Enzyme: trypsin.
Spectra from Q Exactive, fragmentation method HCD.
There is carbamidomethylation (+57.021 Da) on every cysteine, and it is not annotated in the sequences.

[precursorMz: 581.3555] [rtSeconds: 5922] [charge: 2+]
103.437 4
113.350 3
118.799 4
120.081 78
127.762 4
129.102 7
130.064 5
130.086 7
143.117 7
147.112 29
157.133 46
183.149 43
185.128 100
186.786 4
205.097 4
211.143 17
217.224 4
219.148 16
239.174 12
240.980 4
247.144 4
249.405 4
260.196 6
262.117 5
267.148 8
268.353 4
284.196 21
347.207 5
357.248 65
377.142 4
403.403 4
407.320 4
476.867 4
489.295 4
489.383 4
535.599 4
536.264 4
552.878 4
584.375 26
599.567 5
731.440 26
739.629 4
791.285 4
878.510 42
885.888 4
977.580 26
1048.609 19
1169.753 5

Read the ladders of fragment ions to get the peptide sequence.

Precursor neutral mass is 1160.696 Da (m/z 581.3555, charge state 2+).

From a start of water plus a proton (19.018), the y ions read from the C-terminal end:
y1 147.112: +128.094 = K
y2 260.196: +113.084 = L/I
y3 357.248: +97.052 = P
y 584.375: +227.127 = tentatively A + R, or L/I + N, or Q + V, order unknown
y 731.440: +147.065 = F
y 878.510: +147.070 = F
y 977.580: +99.070 = V
y 1048.609: +71.029 = A
Between the last y ion and the whole peptide (MH+): 113.09 = L/I

b-ion ladder, read starting at the N-terminus, from a single proton (1.007):
b2 185.128: +184.121 = tentatively A + L/I, order unknown
b3 284.196: +99.068 = V

Sequence with mass gaps: LAVFF<gap 227.127>PLK. I and L are not distinguished.

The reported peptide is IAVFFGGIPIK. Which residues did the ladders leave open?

- GGI: calculated 227.127, observed 227.127
Calculated mass 1160.696 Da; observed 1160.696 Da.

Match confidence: 99%
What each peak is: 120.081 imm(F); 129.102 y1-H2O; 130.086 y1-NH3; 147.112 y1; 157.133 a2; 183.149 internal-IP-CO; 185.128 b2; 205.097 internal-FG; 211.143 internal-IP; 219.148 internal-VF-CO; 247.144 internal-VF; 260.196 y2; 262.117 internal-FGG; 284.196 b3; 357.248 y3; 489.295 y9^2+; 584.375 y6; 731.440 y7; 878.510 y8; 977.580 y9; 1048.609 y10